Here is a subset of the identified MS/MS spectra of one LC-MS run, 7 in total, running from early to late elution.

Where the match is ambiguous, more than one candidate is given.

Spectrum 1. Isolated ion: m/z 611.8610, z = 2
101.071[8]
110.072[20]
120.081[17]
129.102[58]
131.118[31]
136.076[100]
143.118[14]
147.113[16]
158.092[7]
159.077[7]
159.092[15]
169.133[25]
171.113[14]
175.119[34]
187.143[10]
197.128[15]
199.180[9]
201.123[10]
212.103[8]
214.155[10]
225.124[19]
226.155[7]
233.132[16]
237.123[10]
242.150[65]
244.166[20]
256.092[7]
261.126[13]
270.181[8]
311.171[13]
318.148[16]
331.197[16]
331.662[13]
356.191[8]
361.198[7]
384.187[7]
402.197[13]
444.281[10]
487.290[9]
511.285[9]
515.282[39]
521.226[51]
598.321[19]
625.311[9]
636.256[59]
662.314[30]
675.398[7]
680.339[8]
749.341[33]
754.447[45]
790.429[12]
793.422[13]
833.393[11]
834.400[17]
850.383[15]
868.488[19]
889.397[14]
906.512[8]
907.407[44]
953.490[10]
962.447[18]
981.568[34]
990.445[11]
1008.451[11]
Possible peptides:
1) LQLNPNVLSPK | 99%
Elemental formula: C55H95N15O16
Error: -0.6 ppm
Explained intensity: 29%
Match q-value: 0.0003
Protein: steroid 11beta-monooxygenase (Cyp11b1, Q3TG86)
Marked peaks:
101.071[8] [imm Q]
110.072[20] [?]
120.081[17] [?]
129.102[58] [y1-H2O]
131.118[31] [?]
136.076[100] [?]
143.118[14] [?]
147.113[16] [y1]
158.092[7] [?]
159.077[7] [?]
159.092[15] [?]
169.133[25] [?]
171.113[14] [?]
175.119[34] [?]
187.143[10] [?]
197.128[15] [?]
199.180[9] [?]
201.123[10] [?]
212.103[8] [?]
214.155[10] [a2]
225.124[19] [b2-NH3]
226.155[7] [y2-H2O]
233.132[16] [?]
237.123[10] [?]
242.150[65] [b2]
244.166[20] [y2]
256.092[7] [?]
261.126[13] [?]
270.181[8] [?]
311.171[13] [internal PNV]
318.148[16] [?]
331.197[16] [y3]
331.662[13] [?]
356.191[8] [internal QLN]
361.198[7] [?]
384.187[7] [?]
402.197[13] [?]
444.281[10] [y4]
487.290[9] [?]
511.285[9] [internal PNVLS]
515.282[39] [?]
521.226[51] [?]
598.321[19] [?]
625.311[9] [?]
636.256[59] [?]
662.314[30] [?]
675.398[7] [?]
680.339[8] [?]
749.341[33] [?]
754.447[45] [y7]
790.429[12] [?]
793.422[13] [?]
833.393[11] [?]
834.400[17] [?]
850.383[15] [?]
868.488[19] [y8]
889.397[14] [?]
906.512[8] [?]
907.407[44] [?]
953.490[10] [?]
962.447[18] [?]
981.568[34] [y9]
990.445[11] [?]
1008.451[11] [?]
Probably mixed in: KGTDIM(ox)YTGTLDC(cam)WR [z=3] - 175.119 y1 | 361.198 y2 | 402.197 b4 | 515.282 b5 | 521.226 y3 | 636.256 y4 | 662.314 b6 | 749.341 y5 | 850.383 y6 | 907.407 y7 | 1008.451 y8

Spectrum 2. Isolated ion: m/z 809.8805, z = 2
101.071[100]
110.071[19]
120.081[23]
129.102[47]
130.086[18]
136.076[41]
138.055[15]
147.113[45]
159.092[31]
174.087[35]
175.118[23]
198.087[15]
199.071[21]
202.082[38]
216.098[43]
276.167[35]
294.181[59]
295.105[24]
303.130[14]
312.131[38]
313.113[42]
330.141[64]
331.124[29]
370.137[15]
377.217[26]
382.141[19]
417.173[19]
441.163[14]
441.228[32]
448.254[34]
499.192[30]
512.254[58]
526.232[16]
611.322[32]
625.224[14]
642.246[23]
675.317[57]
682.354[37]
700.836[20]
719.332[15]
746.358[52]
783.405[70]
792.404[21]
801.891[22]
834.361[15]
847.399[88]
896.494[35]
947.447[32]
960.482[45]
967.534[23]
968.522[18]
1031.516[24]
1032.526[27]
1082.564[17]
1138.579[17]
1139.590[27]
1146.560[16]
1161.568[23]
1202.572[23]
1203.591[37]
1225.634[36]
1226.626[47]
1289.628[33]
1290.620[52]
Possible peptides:
1) NSQSGNALTAYAM(ox)FK | 99%
Elemental formula: C69H107N19O24S
Error: +0.5 ppm
Explained intensity: 63%
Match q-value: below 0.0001
Protein: Protein FAM210A (Fam210a, Q8BGY7)
Marked peaks:
101.071[100] [imm Q]
110.071[19] [?]
120.081[23] [imm F]
129.102[47] [y1-H2O]
130.086[18] [y1-NH3]
136.076[41] [imm Y]
138.055[15] [?]
147.113[45] [y1]
159.092[31] [?]
174.087[35] [a2]
175.118[23] [?]
198.087[15] [internal SQ-H2O]
199.071[21] [?]
202.082[38] [b2]
216.098[43] [internal SQ]
276.167[35] [?]
294.181[59] [y2]
295.105[24] [?]
303.130[14] [internal SQS]
312.131[38] [b3-H2O]
313.113[42] [b3-NH3]
330.141[64] [b3]
331.124[29] [?]
370.137[15] [?]
377.217[26] [y3-CH4SO]
382.141[19] [internal YAM(ox)]
417.173[19] [b4]
441.163[14] [?]
441.228[32] [?]
448.254[34] [y4-CH4SO]
499.192[30] [?]
512.254[58] [y4]
526.232[16] [?]
611.322[32] [y5-CH4SO]
625.224[14] [?]
642.246[23] [b7-NH3]
675.317[57] [y5]
682.354[37] [y6-CH4SO]
700.836[20] [y13-NH3(2+)]
719.332[15] [?]
746.358[52] [y6]
783.405[70] [y7-CH4SO]
792.404[21] [?]
801.891[22] [?]
834.361[15] [?]
847.399[88] [y7]
896.494[35] [?]
947.447[32] [?]
960.482[45] [y8]
967.534[23] [?]
968.522[18] [?]
1031.516[24] [y9]
1032.526[27] [y9 13C]
1082.564[17] [?]
1138.579[17] [?]
1139.590[27] [?]
1146.560[16] [?]
1161.568[23] [?]
1202.572[23] [y11]
1203.591[37] [?]
1225.634[36] [?]
1226.626[47] [?]
1289.628[33] [y12]
1290.620[52] [?]

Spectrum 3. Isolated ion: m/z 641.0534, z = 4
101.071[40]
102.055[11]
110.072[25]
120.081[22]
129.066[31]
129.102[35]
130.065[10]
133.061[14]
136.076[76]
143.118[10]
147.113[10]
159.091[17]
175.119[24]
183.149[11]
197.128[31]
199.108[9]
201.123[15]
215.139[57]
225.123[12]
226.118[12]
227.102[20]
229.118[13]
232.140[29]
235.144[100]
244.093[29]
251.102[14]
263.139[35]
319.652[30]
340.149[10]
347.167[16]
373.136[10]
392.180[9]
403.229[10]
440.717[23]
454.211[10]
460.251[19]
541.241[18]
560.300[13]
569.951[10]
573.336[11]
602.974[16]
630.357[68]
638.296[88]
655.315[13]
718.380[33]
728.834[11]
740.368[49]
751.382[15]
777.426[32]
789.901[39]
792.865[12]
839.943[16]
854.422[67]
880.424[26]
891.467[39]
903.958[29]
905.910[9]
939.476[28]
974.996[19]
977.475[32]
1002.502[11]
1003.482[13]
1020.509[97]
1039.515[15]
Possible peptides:
1) GASSVHC(cam)QSLNKWEPELPSC(cam)FK | 90%
Elemental formula: C111H169N31O35S2
Error: +0.2 ppm
Explained intensity: 27%
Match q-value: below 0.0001
Protein: Complement component receptor 1-like protein (Cr1l, Q64735)
Marked peaks:
101.071[40] [a2]
102.055[11] [imm E]
110.072[25] [imm H]
120.081[22] [imm F]
129.066[31] [b2]
129.102[35] [y1-H2O]
130.065[10] [?]
133.061[14] [?]
136.076[76] [?]
143.118[10] [?]
147.113[10] [y1]
159.091[17] [imm W]
175.119[24] [?]
183.149[11] [?]
197.128[31] [?]
199.108[9] [?]
201.123[15] [?]
215.139[57] [?]
225.123[12] [?]
226.118[12] [?]
227.102[20] [?]
229.118[13] [?]
232.140[29] [?]
235.144[100] [?]
244.093[29] [?]
251.102[14] [?]
263.139[35] [?]
319.652[30] [y5(2+)]
340.149[10] [?]
347.167[16] [?]
373.136[10] [?]
392.180[9] [?]
403.229[10] [?]
440.717[23] [y7(2+)]
454.211[10] [y3]
460.251[19] [?]
541.241[18] [y4]
560.300[13] [?]
569.951[10] [?]
573.336[11] [?]
602.974[16] [?]
630.357[68] [?]
638.296[88] [y5]
655.315[13] [?]
718.380[33] [?]
728.834[11] [?]
740.368[49] [?]
751.382[15] [y6]
777.426[32] [?]
789.901[39] [?]
792.865[12] [b14(2+)]
839.943[16] [?]
854.422[67] [?]
880.424[26] [y7]
891.467[39] [?]
903.958[29] [?]
905.910[9] [b16(2+)]
939.476[28] [?]
974.996[19] [?]
977.475[32] [y8]
1002.502[11] [?]
1003.482[13] [?]
1020.509[97] [?]
1039.515[15] [?]

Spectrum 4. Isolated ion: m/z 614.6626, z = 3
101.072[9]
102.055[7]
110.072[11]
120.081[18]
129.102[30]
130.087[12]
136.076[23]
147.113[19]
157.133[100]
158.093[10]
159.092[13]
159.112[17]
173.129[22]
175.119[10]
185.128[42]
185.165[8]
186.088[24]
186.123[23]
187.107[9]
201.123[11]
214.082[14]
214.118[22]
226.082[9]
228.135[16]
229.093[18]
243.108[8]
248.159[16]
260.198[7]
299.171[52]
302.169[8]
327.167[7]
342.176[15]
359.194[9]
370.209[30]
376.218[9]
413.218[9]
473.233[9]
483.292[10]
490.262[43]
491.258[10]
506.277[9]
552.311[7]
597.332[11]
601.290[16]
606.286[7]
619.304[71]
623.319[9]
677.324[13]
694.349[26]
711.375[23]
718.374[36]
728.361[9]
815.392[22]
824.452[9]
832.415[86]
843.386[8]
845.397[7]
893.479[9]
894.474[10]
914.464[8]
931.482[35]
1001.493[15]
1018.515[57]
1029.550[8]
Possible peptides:
1) ALNALNNLSVNVENQTK | 99%
Elemental formula: C77H132N24O28
Error: +0.9 ppm
Explained intensity: 83%
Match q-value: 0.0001
Protein: Armadillo repeat-containing protein 10 (Armc10, Q9D0L7)
Marked peaks:
101.072[9] [imm Q]
102.055[7] [imm E]
110.072[11] [?]
120.081[18] [?]
129.102[30] [y1-H2O]
130.087[12] [y1-NH3]
136.076[23] [?]
147.113[19] [y1]
157.133[100] [a2]
158.093[10] [internal NA-CO]
159.092[13] [?]
159.112[17] [internal SV-CO]
173.129[22] [internal LS-CO]
175.119[10] [?]
185.128[42] [b2]
185.165[8] [?]
186.088[24] [internal NA]
186.123[23] [internal VN-CO]
187.107[9] [internal SV]
201.123[11] [internal LS]
214.082[14] [?]
214.118[22] [internal VN]
226.082[9] [?]
228.135[16] [internal LN]
229.093[18] [internal NN]
243.108[8] [internal NQ]
248.159[16] [y2]
260.198[7] [?]
299.171[52] [b3]
302.169[8] [?]
327.167[7] [?]
342.176[15] [internal LNN]
359.194[9] [y3-NH3]
370.209[30] [b4]
376.218[9] [y3]
413.218[9] [?]
473.233[9] [y4-NH3]
483.292[10] [b5]
490.262[43] [y4]
491.258[10] [?]
506.277[9] [?]
552.311[7] [?]
597.332[11] [b6]
601.290[16] [y5-H2O]
606.286[7] [?]
619.304[71] [y5]
623.319[9] [y11(2+)]
677.324[13] [?]
694.349[26] [b7-NH3]
711.375[23] [b7]
718.374[36] [y6]
728.361[9] [?]
815.392[22] [y7-NH3]
824.452[9] [b8]
832.415[86] [y7]
843.386[8] [?]
845.397[7] [?]
893.479[9] [b9-H2O]
894.474[10] [b9-NH3]
914.464[8] [y8-NH3]
931.482[35] [y8]
1001.493[15] [y9-NH3]
1018.515[57] [y9]
1029.550[8] [?]

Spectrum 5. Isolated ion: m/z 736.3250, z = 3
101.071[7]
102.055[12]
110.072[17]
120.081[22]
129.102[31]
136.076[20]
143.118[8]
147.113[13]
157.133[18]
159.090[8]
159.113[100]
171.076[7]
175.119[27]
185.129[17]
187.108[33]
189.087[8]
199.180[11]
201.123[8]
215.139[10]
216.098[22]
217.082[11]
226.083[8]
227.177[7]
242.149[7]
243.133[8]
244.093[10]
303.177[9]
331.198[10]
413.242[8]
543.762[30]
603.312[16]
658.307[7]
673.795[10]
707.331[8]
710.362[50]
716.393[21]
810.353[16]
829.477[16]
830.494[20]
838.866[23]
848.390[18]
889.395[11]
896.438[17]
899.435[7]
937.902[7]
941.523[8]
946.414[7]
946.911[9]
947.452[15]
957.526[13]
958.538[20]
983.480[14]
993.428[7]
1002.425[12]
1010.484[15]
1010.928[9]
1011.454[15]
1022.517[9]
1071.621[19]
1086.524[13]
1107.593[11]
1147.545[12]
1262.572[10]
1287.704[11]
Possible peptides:
1) SVENTGPMEDHNWPQYFR | 99%
Elemental formula: C97H135N27O31S
Error: -0.3 ppm
Explained intensity: 50%
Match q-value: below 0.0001
Protein: Meprin A subunit alpha (Mep1a, P28825)
Marked peaks:
101.071[7] [imm Q]
102.055[12] [imm E]
110.072[17] [imm H]
120.081[22] [imm F]
129.102[31] [?]
136.076[20] [imm Y]
143.118[8] [?]
147.113[13] [?]
157.133[18] [?]
159.090[8] [imm W]
159.113[100] [a2]
171.076[7] [?]
175.119[27] [y1]
185.129[17] [?]
187.108[33] [b2]
189.087[8] [?]
199.180[11] [?]
201.123[8] [?]
215.139[10] [?]
216.098[22] [internal NT]
217.082[11] [?]
226.083[8] [internal EN-H2O]
227.177[7] [?]
242.149[7] [?]
243.133[8] [?]
244.093[10] [internal EN]
303.177[9] [?]
331.198[10] [?]
413.242[8] [?]
543.762[30] [?]
603.312[16] [?]
658.307[7] [?]
673.795[10] [?]
707.331[8] [?]
710.362[50] [y5]
716.393[21] [?]
810.353[16] [y12(2+)]
829.477[16] [?]
830.494[20] [?]
838.866[23] [y13(2+)]
848.390[18] [?]
889.395[11] [y14(2+)]
896.438[17] [y6]
899.435[7] [?]
937.902[7] [y15-NH3(2+)]
941.523[8] [?]
946.414[7] [y15(2+)]
946.911[9] [y15(2+) 13C]
947.452[15] [?]
957.526[13] [?]
958.538[20] [?]
983.480[14] [?]
993.428[7] [?]
1002.425[12] [y16-NH3(2+)]
1010.484[15] [y7]
1010.928[9] [y16(2+)]
1011.454[15] [?]
1022.517[9] [?]
1071.621[19] [?]
1086.524[13] [?]
1107.593[11] [?]
1147.545[12] [y8]
1262.572[10] [y9]
1287.704[11] [?]

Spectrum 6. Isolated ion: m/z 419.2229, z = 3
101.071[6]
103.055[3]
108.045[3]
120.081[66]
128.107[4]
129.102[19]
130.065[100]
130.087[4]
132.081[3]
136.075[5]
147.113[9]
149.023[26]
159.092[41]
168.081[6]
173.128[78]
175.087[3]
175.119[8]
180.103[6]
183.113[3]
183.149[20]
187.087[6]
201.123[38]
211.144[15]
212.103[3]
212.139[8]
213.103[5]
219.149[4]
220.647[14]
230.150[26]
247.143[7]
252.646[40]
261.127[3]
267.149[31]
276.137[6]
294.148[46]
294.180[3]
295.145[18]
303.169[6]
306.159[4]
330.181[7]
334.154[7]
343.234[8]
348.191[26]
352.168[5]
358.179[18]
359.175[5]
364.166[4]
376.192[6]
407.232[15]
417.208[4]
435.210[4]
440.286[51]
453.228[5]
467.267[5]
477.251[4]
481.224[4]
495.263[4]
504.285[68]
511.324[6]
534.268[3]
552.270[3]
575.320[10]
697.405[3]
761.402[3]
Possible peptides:
1) TVFFWAPIM(ox)K | 99%
Elemental formula: C63H90N12O13S
Error: -0.2 ppm
Explained intensity: 75%
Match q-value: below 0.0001
Protein: Mitochondrial pyruvate carrier 2 (Mpc2, Q9D023)
Marked peaks:
101.071[6] [?]
103.055[3] [?]
108.045[3] [?]
120.081[66] [imm F]
128.107[4] [?]
129.102[19] [y1-H2O]
130.065[100] [?]
130.087[4] [y1-NH3]
132.081[3] [?]
136.075[5] [?]
147.113[9] [y1]
149.023[26] [?]
159.092[41] [imm W]
168.081[6] [?]
173.128[78] [a2]
175.087[3] [?]
175.119[8] [?]
180.103[6] [?]
183.113[3] [b2-H2O]
183.149[20] [internal PI-CO]
187.087[6] [?]
201.123[38] [b2]
211.144[15] [internal PI]
212.103[3] [?]
212.139[8] [?]
213.103[5] [?]
219.149[4] [internal VF-CO]
220.647[14] [y4-CH4SO(2+)]
230.150[26] [y2-CH4SO]
247.143[7] [internal VF]
252.646[40] [y4(2+)]
261.127[3] [internal IM(ox)]
267.149[31] [internal FF-CO]
276.137[6] [y2-H2O]
294.148[46] [y2]
294.180[3] [?]
295.145[18] [internal FF]
303.169[6] [?]
306.159[4] [internal FW-CO]
330.181[7] [b3-H2O]
334.154[7] [internal FW]
343.234[8] [y3-CH4SO]
348.191[26] [b3]
352.168[5] [?]
358.179[18] [internal PIM(ox)]
359.175[5] [?]
364.166[4] [?]
376.192[6] [?]
407.232[15] [y3]
417.208[4] [?]
435.210[4] [?]
440.286[51] [y4-CH4SO]
453.228[5] [?]
467.267[5] [a4]
477.251[4] [b4-H2O]
481.224[4] [internal FFW]
495.263[4] [b4]
504.285[68] [y4]
511.324[6] [y5-CH4SO]
534.268[3] [?]
552.270[3] [?]
575.320[10] [y5]
697.405[3] [y6-CH4SO]
761.402[3] [y6]

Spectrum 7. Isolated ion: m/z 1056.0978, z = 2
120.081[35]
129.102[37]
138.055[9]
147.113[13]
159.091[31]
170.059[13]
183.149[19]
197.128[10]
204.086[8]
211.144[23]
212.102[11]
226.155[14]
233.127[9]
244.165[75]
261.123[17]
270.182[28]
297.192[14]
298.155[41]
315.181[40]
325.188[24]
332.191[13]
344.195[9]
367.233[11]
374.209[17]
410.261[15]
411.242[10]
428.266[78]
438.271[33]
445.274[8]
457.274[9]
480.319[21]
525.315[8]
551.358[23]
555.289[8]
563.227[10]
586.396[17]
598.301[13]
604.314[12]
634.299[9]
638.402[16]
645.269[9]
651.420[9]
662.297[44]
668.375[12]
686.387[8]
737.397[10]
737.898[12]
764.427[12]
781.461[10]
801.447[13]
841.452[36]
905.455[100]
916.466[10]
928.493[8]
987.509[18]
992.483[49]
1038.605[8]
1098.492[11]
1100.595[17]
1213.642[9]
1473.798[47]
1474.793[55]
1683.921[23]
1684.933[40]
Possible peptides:
1) WKLPIPYILADNLELNAK | 99%
Elemental formula: C101H159N23O26
Error: -0.8 ppm
Explained intensity: 41%
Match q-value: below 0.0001
Protein: Meprin A subunit alpha (Mep1a, P28825)
Marked peaks:
120.081[35] [?]
129.102[37] [y1-H2O]
138.055[9] [?]
147.113[13] [y1]
159.091[31] [imm W]
170.059[13] [?]
183.149[19] [?]
197.128[10] [?]
204.086[8] [?]
211.144[23] [?]
212.102[11] [?]
226.155[14] [?]
233.127[9] [?]
244.165[75] [?]
261.123[17] [?]
270.182[28] [?]
297.192[14] [?]
298.155[41] [b2-NH3]
315.181[40] [b2]
325.188[24] [?]
332.191[13] [y3]
344.195[9] [?]
367.233[11] [?]
374.209[17] [internal IPY]
410.261[15] [b3-H2O]
411.242[10] [b3-NH3]
428.266[78] [b3]
438.271[33] [?]
445.274[8] [y4]
457.274[9] [?]
480.319[21] [?]
525.315[8] [b4]
551.358[23] [?]
555.289[8] [?]
563.227[10] [?]
586.396[17] [?]
598.301[13] [?]
604.314[12] [?]
634.299[9] [?]
638.402[16] [b5]
645.269[9] [?]
651.420[9] [?]
662.297[44] [?]
668.375[12] [?]
686.387[8] [?]
737.397[10] [y13(2+)]
737.898[12] [y13(2+) 13C]
764.427[12] [?]
781.461[10] [?]
801.447[13] [y7]
841.452[36] [?]
905.455[100] [?]
916.466[10] [y8]
928.493[8] [?]
987.509[18] [y9]
992.483[49] [?]
1038.605[8] [?]
1098.492[11] [?]
1100.595[17] [y10]
1213.642[9] [?]
1473.798[47] [y13]
1474.793[55] [y13 13C]
1683.921[23] [y15]
1684.933[40] [y15 13C]

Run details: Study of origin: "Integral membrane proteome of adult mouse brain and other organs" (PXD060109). The sample originates from Mus musculus. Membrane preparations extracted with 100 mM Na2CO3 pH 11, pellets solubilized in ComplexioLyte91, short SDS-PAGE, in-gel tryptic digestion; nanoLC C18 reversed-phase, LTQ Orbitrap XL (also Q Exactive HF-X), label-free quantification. Experimental condition: genotype: wild type; material: kidney; extract: integral membrane fraction (carbonate-extracted); time: adult. Proteolytic enzyme: trypsin.